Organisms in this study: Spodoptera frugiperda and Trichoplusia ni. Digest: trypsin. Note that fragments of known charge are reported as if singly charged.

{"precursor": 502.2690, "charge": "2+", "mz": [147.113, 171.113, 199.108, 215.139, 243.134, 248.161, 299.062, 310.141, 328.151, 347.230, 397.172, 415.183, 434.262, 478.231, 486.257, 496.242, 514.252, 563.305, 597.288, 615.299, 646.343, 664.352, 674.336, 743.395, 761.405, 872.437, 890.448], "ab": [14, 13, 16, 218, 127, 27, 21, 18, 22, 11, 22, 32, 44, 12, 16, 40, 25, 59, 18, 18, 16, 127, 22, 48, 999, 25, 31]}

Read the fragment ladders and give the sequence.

The precursor at m/z 502.2690, charge 2+, has a neutral mass of 1002.523 Da.

y-ion ladder, read starting at the C-terminus, from H2O plus a proton (19.018):
y1 147.113: +128.095 = K
y2 248.161: +101.048 = T
y3 347.230: +99.069 = V
y4 434.262: +87.032 = S
y5 563.305: +129.043 = E
y6 664.352: +101.047 = T
y7 761.405: +97.053 = P
y8 890.448: +129.043 = E
How far from the last y ion to MH+? 113.08 = L/I

Match = IEPTESVTK, mass (calc.) = 1002.523 Da. These steps cannot tell L from I.

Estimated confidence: 0.99
Assigned peaks: y1 at 147.113, internal PT-CO at 171.113, internal PT at 199.108, a2 at 215.139, b2 at 243.134, y2 at 248.161, internal EPT-H2O at 310.141, internal EPT at 328.151, y3 at 347.230, internal PTES at 415.183, y4 at 434.262, internal PTESV at 514.252, y5 at 563.305, internal PTESVT at 615.299, y6-H2O at 646.343, y6 at 664.352, y7-H2O at 743.395, y7 at 761.405, y8-H2O at 872.437, y8 at 890.448